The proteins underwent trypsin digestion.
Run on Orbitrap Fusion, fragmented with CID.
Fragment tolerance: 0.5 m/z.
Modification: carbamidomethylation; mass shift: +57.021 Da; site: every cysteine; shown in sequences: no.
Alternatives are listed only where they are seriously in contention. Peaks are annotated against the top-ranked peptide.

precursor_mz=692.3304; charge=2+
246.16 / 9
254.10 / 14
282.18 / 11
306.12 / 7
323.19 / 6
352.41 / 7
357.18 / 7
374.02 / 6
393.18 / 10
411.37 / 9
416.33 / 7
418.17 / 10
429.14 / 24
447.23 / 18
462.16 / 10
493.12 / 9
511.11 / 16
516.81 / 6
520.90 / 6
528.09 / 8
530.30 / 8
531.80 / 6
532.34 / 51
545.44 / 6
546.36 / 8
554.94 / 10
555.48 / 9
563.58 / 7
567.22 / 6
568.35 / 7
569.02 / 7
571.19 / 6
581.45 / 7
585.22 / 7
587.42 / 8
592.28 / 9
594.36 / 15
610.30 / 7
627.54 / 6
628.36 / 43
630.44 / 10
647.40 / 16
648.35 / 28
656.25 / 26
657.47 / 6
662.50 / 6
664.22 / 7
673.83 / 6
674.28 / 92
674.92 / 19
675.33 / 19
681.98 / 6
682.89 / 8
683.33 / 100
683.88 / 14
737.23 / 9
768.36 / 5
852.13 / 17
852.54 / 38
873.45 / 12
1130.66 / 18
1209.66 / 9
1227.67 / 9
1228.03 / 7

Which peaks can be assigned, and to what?
246.16 -> y2; 254.10 -> b2; 511.11 -> b5; 532.34 -> y6; 647.40 -> y7; 683.33 -> parent-18(2+); 737.23 -> b7; 852.54 -> b8; 873.45 -> y9; 1130.66 -> y12; 1209.66 -> b13; 1227.67 -> y13

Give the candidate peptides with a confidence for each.
RPGAEPEDSGAAAR 99%